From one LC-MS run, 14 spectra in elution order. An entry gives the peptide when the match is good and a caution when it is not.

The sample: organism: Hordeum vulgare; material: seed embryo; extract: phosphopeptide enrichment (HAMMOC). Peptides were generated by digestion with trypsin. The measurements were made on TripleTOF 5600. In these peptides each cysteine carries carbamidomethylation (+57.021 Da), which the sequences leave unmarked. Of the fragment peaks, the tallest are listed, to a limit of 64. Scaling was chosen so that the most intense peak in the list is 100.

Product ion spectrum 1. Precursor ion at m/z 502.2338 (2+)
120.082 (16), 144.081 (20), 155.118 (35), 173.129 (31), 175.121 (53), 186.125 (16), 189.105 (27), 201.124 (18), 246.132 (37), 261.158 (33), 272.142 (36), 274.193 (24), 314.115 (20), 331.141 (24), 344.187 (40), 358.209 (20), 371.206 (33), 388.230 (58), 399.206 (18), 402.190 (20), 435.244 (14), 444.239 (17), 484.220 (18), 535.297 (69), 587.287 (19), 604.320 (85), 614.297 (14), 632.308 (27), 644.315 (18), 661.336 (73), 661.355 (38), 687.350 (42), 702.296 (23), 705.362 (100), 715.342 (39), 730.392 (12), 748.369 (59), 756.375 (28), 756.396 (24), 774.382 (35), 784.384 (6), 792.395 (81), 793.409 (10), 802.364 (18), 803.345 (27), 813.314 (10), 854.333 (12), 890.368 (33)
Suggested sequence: LSTS[+79.9663]FNVR
Chance of being right: 99%
Competing matches: none
Calculated mass: 1002.4536 Da; Precursor mass error: -0.5 ppm
Annotation: 120.082 is immonium F, 173.129 is a2+, 175.121 is y1+, 201.124 is b2+, 274.193 is y2+, 371.206 is y3-NH3+, 388.230 is y3+, 535.297 is y4+, 604.320 is y5-H3PO4+, 632.308 is b6-H3PO4+, 702.296 is y5+, 705.362 is y6-H3PO4+, 792.395 is y7-H3PO4+, 803.345 is y6+, 890.368 is y7+

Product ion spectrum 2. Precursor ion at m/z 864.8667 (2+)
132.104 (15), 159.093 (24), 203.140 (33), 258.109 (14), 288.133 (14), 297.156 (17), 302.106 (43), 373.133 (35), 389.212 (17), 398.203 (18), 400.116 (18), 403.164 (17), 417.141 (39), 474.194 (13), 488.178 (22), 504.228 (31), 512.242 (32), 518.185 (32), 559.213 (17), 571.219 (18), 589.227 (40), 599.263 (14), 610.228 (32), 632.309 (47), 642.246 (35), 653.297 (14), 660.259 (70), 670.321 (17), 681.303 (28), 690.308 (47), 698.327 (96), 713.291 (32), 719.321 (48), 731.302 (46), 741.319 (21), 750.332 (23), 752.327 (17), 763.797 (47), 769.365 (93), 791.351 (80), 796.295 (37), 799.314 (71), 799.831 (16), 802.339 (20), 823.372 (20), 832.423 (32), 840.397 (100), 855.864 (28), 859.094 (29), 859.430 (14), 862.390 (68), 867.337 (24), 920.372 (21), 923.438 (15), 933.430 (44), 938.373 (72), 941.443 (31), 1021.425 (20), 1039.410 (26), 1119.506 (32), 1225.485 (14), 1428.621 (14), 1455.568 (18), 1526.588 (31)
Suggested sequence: VGS[+79.9663]ATNWAATWDDAAI
Chance of being right: 65%
Competing matches: VGSAT[+79.9663]NWAATWDDAAI (prob. 30%)
These differ only in where the modification sits.
Annotation (top candidate): 132.104 is y1+, 159.093 is immonium W, 203.140 is y2+, 258.109 is int DAA, 288.133 is int TW, 297.156 is b4-H3PO4+, 373.133 is int DDAA, 398.203 is b5-H3PO4+, 417.141 is int WDD, 474.194 is int ATWD, 488.178 is int WDDA, 504.228 is y5+, 512.242 is b6-H3PO4+, 518.185 is int TWDD, 610.228 is b6+, 690.308 is y6+, 698.327 is b7-H3PO4+, 769.365 is b8-H3PO4+, 791.351 is y7+, 796.295 is b7+, 840.397 is b9-H3PO4+, 855.864 is precursor-H2O++, 862.390 is y8+, 867.337 is b8+, 920.372 is b9-H2O+, 933.430 is y9+, 938.373 is b9+, 941.443 is b10-H3PO4+, 1021.425 is b10-H2O+, 1039.410 is b10+, 1119.506 is y10+, 1225.485 is b11+, 1428.621 is b14-H3PO4+, 1455.568 is b13+, 1526.588 is b14+

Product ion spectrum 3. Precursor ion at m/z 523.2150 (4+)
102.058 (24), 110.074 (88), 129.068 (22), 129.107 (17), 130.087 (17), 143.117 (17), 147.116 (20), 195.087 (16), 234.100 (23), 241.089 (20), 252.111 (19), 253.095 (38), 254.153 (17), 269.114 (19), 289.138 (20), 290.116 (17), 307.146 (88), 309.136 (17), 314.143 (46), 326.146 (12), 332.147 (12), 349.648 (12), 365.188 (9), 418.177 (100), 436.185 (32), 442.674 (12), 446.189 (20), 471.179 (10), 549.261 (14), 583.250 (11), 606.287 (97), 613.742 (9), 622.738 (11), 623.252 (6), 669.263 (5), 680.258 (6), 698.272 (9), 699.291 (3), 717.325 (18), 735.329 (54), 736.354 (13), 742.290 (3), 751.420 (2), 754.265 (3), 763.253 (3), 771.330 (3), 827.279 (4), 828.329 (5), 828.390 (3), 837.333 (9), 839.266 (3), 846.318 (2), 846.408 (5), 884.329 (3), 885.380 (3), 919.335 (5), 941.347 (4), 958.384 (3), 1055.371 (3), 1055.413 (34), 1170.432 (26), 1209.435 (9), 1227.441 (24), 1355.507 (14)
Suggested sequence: GGHGHHDEGGNDGQEGIECK
Chance of being right: 99%
Competing matches: none
Calculated mass: 2088.8304 Da; Precursor mass error: +0.2 ppm
Annotation: 110.074 is immonium H, 130.087 is y1-NH3+, 195.087 is b6+++, 234.100 is b3-H2O+, 252.111 is b3+, 253.095 is int HD, 290.116 is y2-NH3+, 307.146 is y2+, 309.136 is b4+, 332.147 is int HGH, 349.648 is b7++, 418.177 is y3-H2O+, 436.185 is y3+, 442.674 is b9++, 446.189 is b5+, 471.179 is b10++, 549.261 is y4+, 583.250 is b6+, 606.287 is y5+, 623.252 is y12-H2O++, 669.263 is b14-H2O++, 680.258 is b7-H2O+, 698.272 is b7+, 717.325 is y6-H2O+, 735.329 is y6+, 884.329 is b9+, 941.347 is b10+, 1055.413 is b11+, 1170.432 is b12+, 1209.435 is b13-H2O+, 1227.441 is b13+, 1355.507 is b14+

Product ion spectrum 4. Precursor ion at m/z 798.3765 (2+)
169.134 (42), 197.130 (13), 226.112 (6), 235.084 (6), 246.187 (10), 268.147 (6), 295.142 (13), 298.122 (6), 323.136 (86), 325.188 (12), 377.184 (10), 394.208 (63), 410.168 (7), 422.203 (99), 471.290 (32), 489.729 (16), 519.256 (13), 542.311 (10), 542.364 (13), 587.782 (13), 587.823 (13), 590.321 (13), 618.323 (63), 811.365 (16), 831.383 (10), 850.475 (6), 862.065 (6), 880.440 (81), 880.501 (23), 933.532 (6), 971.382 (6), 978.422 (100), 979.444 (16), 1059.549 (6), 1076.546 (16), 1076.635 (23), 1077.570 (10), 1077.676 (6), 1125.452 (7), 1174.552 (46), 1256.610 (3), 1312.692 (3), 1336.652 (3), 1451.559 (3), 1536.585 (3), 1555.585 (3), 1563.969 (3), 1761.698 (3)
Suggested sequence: [-17.0265]-QNPVPVPS[+79.9663]GDAPQVK
Chance of being right: 90%
Competing matches: none
Calculated mass: 1594.7392 Da; Precursor mass error: -0.5 ppm
Annotation: 169.134 is int PV-CO, 197.130 is int PV, 295.142 is a3+, 323.136 is b3+, 325.188 is int PQV, 394.208 is a4+, 422.203 is b4+, 471.290 is y4+, 519.256 is b5+, 587.782 is y11++, 618.323 is b6+, 880.440 is y9-H3PO4+, 978.422 is y9+, 1125.452 is b11+, 1174.552 is y11+, 1256.610 is y12-NH3+

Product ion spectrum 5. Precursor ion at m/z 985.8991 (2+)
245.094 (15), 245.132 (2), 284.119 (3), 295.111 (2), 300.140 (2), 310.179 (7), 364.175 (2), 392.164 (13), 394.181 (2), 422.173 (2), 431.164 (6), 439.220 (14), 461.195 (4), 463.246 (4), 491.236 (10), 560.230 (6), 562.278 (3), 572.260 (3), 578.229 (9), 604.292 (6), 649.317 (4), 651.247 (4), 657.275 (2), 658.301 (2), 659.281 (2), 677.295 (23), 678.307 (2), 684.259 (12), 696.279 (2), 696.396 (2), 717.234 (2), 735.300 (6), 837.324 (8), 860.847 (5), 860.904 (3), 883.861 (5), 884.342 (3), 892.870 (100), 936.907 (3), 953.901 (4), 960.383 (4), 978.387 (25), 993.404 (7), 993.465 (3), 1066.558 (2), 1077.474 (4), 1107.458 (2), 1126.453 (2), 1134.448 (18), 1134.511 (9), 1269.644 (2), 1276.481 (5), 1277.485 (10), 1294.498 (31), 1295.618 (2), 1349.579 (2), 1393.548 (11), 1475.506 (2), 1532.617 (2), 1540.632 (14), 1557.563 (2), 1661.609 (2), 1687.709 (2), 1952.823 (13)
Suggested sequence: T[+79.9663]FSNS[+79.9663]VPLKCEGGVCR
Chance of being right: 40%
Competing matches: T[+79.9663]FS[+79.9663]NSVPLKCEGGVCR (prob. 15%)
These differ only in where the modification sits.
Annotation (top candidate): 491.236 is y4+, 659.281 is y6-H2O+, 677.295 is y6+, 837.324 is y7+, 936.907 is precursor-H3PO4++, 1134.448 is b9+

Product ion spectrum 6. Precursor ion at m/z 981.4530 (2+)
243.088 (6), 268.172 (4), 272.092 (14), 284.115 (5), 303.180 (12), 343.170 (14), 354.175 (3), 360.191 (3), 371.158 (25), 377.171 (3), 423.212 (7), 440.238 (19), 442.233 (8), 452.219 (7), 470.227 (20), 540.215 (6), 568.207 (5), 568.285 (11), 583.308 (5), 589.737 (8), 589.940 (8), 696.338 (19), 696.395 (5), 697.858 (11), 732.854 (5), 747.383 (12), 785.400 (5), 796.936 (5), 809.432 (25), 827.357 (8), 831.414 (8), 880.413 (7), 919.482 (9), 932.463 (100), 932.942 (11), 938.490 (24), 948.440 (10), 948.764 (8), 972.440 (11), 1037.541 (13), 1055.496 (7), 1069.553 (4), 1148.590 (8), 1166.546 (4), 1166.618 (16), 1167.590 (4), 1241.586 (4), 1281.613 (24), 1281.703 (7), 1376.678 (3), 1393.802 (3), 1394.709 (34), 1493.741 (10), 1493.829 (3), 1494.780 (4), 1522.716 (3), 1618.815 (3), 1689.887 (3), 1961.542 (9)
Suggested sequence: SDS[+79.9663]VVIDEVELQQHQR
Chance of being right: 90%
Competing matches: S[+79.9663]DSVVIDEVELQQHQR (prob. 10%)
These differ only in where the modification sits.
Calculated mass: 1960.8891 Da; Precursor mass error: +1.2 ppm
Annotation (top candidate): 272.092 is b3-H3PO4+, 303.180 is y2+, 371.158 is b4-H3PO4+, 423.212 is y3-NH3+, 440.238 is y3+, 470.227 is b5-H3PO4+, 568.207 is b5+, 568.285 is y4+, 583.308 is b6-H3PO4+, 697.858 is y11++, 747.383 is y12++, 796.936 is y13++, 809.432 is y6+, 880.413 is y14++, 932.463 is precursor-H3PO4++, 938.490 is y7+, 972.440 is precursor-H2O++, 1037.541 is y8+, 1055.496 is b10-H3PO4+, 1148.590 is y9-H2O+, 1281.613 is y10+, 1376.678 is y11-H2O+, 1394.709 is y11+, 1493.741 is y12+

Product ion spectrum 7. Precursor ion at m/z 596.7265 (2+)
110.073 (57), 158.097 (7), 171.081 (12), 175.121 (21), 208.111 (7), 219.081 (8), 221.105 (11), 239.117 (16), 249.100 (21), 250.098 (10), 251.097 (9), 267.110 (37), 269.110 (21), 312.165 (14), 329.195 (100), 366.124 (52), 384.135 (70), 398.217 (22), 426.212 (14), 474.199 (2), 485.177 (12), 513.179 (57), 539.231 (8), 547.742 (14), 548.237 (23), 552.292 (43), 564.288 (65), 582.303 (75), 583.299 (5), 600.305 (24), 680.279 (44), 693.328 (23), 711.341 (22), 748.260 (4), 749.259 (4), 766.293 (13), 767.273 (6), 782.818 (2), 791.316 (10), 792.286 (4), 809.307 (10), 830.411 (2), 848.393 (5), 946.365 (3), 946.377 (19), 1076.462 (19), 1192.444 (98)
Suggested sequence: DMHEPSS[+79.9663]PGR
Chance of being right: 98%
Competing matches: none
Calculated mass: 1191.4380 Da; Precursor mass error: +0.4 ppm
Annotation: 110.073 is immonium H, 175.121 is y1+, 219.081 is a2+, 239.117 is int HE-CO, 249.100 is int HE-H2O, 267.110 is int HE, 269.110 is int MH, 312.165 is y3-NH3+, 329.195 is y3+, 366.124 is b3-H2O+, 384.135 is b3+, 398.217 is y4-H3PO4+, 513.179 is b4+, 547.742 is precursor-H3PO4++, 582.303 is y6-H3PO4+, 680.279 is y6+, 711.341 is y7-H3PO4+, 766.293 is b7-H3PO4+, 791.316 is y7-H2O+, 792.286 is y7-NH3+, 946.377 is y8+, 1192.444 is precursor+

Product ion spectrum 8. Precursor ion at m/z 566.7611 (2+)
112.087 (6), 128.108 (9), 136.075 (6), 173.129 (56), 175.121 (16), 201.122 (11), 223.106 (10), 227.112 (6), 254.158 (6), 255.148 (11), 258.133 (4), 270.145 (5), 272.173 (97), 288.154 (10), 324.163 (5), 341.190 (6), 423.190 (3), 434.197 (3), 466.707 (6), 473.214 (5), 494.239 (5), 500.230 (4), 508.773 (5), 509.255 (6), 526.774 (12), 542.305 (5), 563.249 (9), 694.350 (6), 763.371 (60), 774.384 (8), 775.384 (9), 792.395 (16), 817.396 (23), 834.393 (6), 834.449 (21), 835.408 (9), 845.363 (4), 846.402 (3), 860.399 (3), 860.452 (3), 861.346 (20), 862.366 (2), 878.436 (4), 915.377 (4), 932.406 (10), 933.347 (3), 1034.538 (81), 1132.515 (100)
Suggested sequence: SISYSRS[+79.9663]PR
Chance of being right: 50%
Competing matches: SLSYSRS[+79.9663]PR (prob. 50%)
Mass alone cannot separate the I and L versions.
Annotation (top candidate): 112.087 is immonium R-NH3, 136.075 is immonium Y, 173.129 is a2+, 175.121 is y1+, 201.122 is b2+, 255.148 is y2-NH3+, 270.145 is b3-H2O+, 272.173 is y2+, 288.154 is b3+, 341.190 is y3-H3PO4+, 423.190 is y6++, 466.707 is y7++, 494.239 is int SYSR, 694.350 is b6+, 763.371 is b7-H3PO4+, 845.363 is y6+, 861.346 is b7+, 915.377 is y7-NH3+, 932.406 is y7+, 1132.515 is precursor+

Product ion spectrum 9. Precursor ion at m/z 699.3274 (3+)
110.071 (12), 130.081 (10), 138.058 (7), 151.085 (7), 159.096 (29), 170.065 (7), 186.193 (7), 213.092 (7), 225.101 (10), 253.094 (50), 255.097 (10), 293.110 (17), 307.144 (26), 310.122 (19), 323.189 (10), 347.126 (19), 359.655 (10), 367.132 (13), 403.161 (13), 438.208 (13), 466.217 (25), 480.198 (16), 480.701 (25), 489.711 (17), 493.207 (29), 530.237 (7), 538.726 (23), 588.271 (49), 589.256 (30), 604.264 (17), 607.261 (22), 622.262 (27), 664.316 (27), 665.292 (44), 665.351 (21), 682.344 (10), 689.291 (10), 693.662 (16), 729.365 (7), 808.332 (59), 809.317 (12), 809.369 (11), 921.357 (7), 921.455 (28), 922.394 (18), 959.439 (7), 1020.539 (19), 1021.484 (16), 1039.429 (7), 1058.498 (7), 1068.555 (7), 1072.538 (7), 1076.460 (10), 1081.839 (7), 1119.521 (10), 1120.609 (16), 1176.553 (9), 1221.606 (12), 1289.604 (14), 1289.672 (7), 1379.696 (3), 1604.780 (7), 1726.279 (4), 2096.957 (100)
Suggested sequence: DHGGVHDGTTVVLWEWCK
Chance of being right: 90%
Competing matches: none
Calculated mass: 2094.9582 Da; Precursor mass error: +1.1 ppm
Annotation: 110.071 is immonium H, 225.101 is a2+, 253.094 is b2+, 307.144 is y2+, 359.655 is b7++, 367.132 is b4+, 480.198 is b10-H2O++, 588.271 is b12++, 604.264 is y4-H2O+, 622.262 is y4+, 693.662 is precursor-NH3+++, 808.332 is y5+, 1076.460 is b11+

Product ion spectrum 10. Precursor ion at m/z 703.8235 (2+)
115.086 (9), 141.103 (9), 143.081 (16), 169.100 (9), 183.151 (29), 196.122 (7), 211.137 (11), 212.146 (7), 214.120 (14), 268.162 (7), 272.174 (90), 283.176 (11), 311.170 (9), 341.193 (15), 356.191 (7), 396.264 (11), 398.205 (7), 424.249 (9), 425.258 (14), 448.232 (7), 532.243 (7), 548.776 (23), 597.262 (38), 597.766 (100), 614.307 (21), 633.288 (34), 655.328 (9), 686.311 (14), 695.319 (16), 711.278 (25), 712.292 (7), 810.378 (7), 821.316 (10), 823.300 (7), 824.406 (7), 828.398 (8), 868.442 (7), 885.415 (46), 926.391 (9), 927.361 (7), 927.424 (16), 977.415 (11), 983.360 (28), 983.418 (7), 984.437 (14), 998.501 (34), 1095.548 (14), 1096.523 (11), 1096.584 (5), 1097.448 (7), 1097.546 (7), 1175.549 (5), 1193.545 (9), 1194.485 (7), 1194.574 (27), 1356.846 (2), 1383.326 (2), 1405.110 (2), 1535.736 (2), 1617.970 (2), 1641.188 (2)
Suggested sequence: AAAPLGSQGTNS[+79.9663]PR
Chance of being right: 98%
Competing matches: none
Calculated mass: 1405.6351 Da; Precursor mass error: -1.9 ppm
Annotation: 115.086 is a2+, 143.081 is b2+, 214.120 is b3+, 268.162 is int PLG, 272.174 is y2+, 283.176 is a4+, 311.170 is b4+, 341.193 is y3-H3PO4+, 424.249 is b5+, 597.262 is y11++, 695.319 is precursor-NH3++, 711.278 is y6+, 821.316 is y7-H2O+, 828.398 is y8-H3PO4+, 885.415 is y9-H3PO4+, 926.391 is y8+, 998.501 is y10-H3PO4+, 1095.548 is y11-H3PO4+, 1193.545 is y11+

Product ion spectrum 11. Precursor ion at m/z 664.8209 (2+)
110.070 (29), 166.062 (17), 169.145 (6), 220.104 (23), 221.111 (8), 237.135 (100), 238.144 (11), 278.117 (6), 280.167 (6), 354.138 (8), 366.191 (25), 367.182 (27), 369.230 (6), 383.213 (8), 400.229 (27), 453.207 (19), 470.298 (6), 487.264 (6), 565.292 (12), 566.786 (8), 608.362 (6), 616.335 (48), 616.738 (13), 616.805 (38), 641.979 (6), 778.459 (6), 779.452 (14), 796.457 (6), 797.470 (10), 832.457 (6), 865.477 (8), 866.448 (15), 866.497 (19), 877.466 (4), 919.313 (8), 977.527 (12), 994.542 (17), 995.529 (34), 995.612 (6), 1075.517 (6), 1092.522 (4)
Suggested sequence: VHES[+79.9663]PVLSPQR
Chance of being right: 85%
Competing matches: VHESPVLS[+79.9663]PQR (prob. 10%)
These differ only in where the modification sits.
Calculated mass: 1327.6286 Da; Precursor mass error: -1.0 ppm
Annotation (top candidate): 110.070 is immonium H, 237.135 is b2+, 400.229 is y3+, 487.264 is y4+, 778.459 is y7-H2O+, 779.452 is y7-NH3+, 796.457 is y7+, 865.477 is y8-H3PO4+, 994.542 is y9-H3PO4+, 1092.522 is y9+

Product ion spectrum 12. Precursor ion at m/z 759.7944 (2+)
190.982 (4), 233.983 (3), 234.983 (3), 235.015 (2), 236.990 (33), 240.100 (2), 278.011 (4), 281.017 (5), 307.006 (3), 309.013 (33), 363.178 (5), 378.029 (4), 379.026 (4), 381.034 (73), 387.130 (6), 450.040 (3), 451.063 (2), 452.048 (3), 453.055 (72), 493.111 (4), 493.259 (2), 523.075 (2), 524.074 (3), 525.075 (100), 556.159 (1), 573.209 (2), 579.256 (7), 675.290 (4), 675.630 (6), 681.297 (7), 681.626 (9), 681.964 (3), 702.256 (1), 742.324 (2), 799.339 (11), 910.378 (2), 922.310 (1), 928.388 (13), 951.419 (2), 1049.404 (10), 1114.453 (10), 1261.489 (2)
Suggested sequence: EQM[+15.9949]GEEGYSEMGR
Chance of being right: 90%
Competing matches: none
Calculated mass: 1517.5763 Da; Precursor mass error: -1.3 ppm
Annotation: 240.100 is b2-H2O+, 363.178 is y3+, 387.130 is b3-H2O+, 573.209 is b5-H2O+, 579.256 is y5+, 742.324 is y6+, 799.339 is y7+, 910.378 is y8-H2O+, 928.388 is y8+, 1114.453 is y10+, 1261.489 is y11+

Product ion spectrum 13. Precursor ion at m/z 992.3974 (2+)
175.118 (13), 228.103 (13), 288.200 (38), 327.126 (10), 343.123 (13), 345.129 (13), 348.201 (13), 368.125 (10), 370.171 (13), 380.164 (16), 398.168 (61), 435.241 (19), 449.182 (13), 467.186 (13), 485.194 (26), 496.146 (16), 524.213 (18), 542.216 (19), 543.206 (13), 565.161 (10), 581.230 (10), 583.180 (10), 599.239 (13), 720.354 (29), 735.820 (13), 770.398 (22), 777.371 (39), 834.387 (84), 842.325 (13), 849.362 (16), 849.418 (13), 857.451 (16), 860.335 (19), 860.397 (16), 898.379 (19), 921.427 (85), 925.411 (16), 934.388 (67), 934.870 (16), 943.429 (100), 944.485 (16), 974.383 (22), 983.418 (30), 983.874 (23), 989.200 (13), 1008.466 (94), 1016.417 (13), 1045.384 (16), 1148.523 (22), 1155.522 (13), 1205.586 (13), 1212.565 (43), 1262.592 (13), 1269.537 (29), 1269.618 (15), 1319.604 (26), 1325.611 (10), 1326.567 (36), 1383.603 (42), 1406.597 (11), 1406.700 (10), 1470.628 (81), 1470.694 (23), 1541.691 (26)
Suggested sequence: TSS[+79.9663]SASGGGGFSSGGGNNM[+15.9949]LR
Chance of being right: 40%
Competing matches: TS[+79.9663]SSASGGGGFSSGGGNNM[+15.9949]LR (prob. 30%); TSSS[+79.9663]ASGGGGFSSGGGNNM[+15.9949]LR (prob. 20%); T[+79.9663]SSSASGGGGFSSGGGNNM[+15.9949]LR (prob. 10%)
These differ only in where the modification sits.
Annotation (top candidate): 175.118 is y1+, 288.200 is y2+, 435.241 is y3+, 496.146 is b5-H2O+, 583.180 is b6-H2O+, 720.354 is y6+, 735.820 is y16++, 777.371 is y7+, 834.387 is y8+, 849.362 is y19-H3PO4++, 921.427 is y9+, 983.874 is precursor-NH3++, 1008.466 is y10+, 1155.522 is y11+, 1212.565 is y12+, 1262.592 is y14-CH4SO+, 1319.604 is y15-CH4SO+, 1326.567 is y14+, 1383.603 is y15+, 1470.628 is y16+, 1541.691 is y17+

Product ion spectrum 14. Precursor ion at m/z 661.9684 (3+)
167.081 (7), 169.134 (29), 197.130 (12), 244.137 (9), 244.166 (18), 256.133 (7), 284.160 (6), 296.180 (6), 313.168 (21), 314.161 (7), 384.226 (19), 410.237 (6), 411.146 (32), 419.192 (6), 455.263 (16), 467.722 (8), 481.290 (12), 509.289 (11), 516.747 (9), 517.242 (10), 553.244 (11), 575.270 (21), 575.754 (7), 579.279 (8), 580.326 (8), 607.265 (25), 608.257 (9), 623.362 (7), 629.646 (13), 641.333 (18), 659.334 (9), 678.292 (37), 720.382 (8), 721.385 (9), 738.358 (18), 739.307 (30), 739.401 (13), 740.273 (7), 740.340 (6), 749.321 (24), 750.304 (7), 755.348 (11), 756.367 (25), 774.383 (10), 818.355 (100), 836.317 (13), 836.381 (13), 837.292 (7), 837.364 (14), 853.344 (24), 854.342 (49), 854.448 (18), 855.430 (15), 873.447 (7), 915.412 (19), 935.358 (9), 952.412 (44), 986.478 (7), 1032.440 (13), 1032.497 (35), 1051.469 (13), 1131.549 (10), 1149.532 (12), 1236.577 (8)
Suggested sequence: SRS[+79.9663]PVAASPVVNGEAAS[+79.9663]PK
Chance of being right: 90%
Competing matches: S[+79.9663]RSPVAASPVVNGEAAS[+79.9663]PK (prob. 5%)
These differ only in where the modification sits.
Calculated mass: 1982.8864 Da; Precursor mass error: -1.5 ppm
Annotation (top candidate): 244.137 is b2+, 244.166 is y2+, 284.160 is int SPV, 313.168 is b3-H3PO4+, 384.226 is y4-H3PO4+, 410.237 is int PVVN, 411.146 is b3+, 455.263 is y5-H3PO4+, 509.289 is b5-H3PO4+, 516.747 is b10++, 517.242 is y10-H2O++, 553.244 is y5+, 580.326 is b6-H3PO4+, 607.265 is b5+, 641.333 is y7-H3PO4+, 678.292 is b6+, 739.307 is y7+, 749.321 is b7+, 818.355 is b8-H2O+, 836.317 is y8-NH3+, 836.381 is b8+, 853.344 is y8+, 854.448 is y9-H3PO4+, 915.412 is b9-H2O+, 952.412 is y9+, 1032.497 is b10+, 1051.469 is y10+, 1131.549 is b11+